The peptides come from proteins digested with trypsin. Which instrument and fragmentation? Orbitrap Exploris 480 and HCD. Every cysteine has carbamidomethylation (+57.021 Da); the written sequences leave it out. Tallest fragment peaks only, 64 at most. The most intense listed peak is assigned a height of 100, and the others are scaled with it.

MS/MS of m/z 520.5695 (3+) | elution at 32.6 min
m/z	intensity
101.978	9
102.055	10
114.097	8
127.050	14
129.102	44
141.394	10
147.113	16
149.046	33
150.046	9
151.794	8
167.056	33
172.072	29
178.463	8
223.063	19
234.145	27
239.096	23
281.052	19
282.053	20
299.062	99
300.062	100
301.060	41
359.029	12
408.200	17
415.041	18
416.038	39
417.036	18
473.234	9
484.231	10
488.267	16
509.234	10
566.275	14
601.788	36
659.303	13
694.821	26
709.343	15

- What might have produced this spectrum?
  GNADAGEHVSSSVDSK (99%)

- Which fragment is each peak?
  {"147.113": "y_1 +K", "234.145": "y_2 +S", "709.343": "y_7", "473.234": "y_9^2 +HV", "566.275": "y_11^2 +GE", "601.788": "y_12^2 +A", "659.303": "y_13^2 +D", "694.821": "y_14^2 +A", "172.072": "b_2 +GN", "129.102": "y_1-H2O", "102.055": "immonium E"}

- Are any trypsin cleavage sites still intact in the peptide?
  There are none.